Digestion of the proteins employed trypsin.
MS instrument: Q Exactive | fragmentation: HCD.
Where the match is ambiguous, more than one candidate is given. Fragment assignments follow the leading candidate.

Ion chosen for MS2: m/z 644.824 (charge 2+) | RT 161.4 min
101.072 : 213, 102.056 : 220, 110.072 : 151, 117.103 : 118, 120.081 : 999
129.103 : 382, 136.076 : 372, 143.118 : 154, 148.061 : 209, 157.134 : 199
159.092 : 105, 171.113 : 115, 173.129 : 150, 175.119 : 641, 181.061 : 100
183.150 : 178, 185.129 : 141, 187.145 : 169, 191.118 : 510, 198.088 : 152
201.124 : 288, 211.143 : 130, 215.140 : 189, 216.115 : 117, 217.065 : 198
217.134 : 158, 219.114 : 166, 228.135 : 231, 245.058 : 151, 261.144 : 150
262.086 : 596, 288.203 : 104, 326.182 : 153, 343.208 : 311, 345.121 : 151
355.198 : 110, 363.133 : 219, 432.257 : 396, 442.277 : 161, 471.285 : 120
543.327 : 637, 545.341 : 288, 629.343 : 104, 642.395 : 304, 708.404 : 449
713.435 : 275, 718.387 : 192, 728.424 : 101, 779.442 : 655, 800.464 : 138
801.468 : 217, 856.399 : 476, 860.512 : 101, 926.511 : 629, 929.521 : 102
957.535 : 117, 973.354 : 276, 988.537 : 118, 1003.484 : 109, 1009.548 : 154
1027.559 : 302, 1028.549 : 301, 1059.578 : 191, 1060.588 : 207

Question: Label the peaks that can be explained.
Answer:
  120.08 Imm-F
  136.08 Imm-Y
  175.12 y1
  198.09 b2-CH4SO
  245.06 b2-NH3
  262.09 b2
  288.20 y2
  345.12 b3-H2O
  363.13 b3
  432.26 y4
  545.34 y5
  708.40 y6
  779.44 y7
  926.51 y8
  1009.55 y9-H2O
  1027.56 y9

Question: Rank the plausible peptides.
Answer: M[Oxidation]NTFAYIGSIR - 99%